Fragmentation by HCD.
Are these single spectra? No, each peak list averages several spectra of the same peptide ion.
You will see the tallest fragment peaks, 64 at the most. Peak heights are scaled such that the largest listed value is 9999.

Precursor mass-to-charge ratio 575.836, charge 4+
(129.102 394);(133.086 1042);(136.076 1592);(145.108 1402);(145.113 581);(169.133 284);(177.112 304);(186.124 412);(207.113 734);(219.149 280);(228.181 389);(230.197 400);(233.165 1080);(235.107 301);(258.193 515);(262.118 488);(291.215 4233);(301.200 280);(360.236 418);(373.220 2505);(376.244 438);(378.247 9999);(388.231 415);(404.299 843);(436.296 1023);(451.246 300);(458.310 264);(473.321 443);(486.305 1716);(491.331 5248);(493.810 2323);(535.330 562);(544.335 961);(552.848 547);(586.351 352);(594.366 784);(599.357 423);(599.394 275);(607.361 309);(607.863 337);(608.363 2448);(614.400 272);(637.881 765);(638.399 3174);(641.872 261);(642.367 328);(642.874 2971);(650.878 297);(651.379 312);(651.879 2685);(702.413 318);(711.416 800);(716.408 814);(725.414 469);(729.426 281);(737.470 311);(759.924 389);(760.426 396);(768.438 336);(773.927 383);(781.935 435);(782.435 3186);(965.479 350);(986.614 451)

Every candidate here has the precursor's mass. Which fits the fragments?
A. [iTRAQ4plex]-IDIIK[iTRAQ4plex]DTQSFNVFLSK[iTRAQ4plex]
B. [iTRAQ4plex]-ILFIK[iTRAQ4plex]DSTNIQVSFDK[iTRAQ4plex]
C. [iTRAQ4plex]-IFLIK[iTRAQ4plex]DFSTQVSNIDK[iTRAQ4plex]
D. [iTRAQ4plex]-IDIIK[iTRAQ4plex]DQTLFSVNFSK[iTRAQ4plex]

[iTRAQ4plex]-IDIIK[iTRAQ4plex]DTQSFNVFLSK[iTRAQ4plex], option A. b and y ions that find a matching peak: 17 for A, 2 for B, 2 for C and 11 for D.

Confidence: high
Fragment matches: {"cleaved tag": 145.11, "int SF-CO": 207.11, "a1": 230.20, "int SF": 235.11, "b1": 258.19, "int FN": 262.12, "y1": 291.22, "y2-H2O": 360.24, "b2": 373.22, "y2": 378.25, "int K[iTRAQ4plex]D": 388.23, "b5^2": 436.30, "a3": 458.31, "y3-H2O": 473.32, "b3": 486.31, "y3": 491.33, "b6^2": 493.81, "b7-H2O^2": 535.33, "b7^2": 544.34, "b8-H2O^2": 599.36, "b4": 599.39, "b8^2": 608.36, "int DIIK[iTRAQ4plex]": 614.40, "y4": 638.40, "b9-H2O^2": 642.87, "b9^2": 651.88, "b10-H2O^2": 716.41, "b10^2": 725.41, "y5": 737.47, "b11-NH3^2": 773.93, "b11^2": 782.44, "b6": 986.61}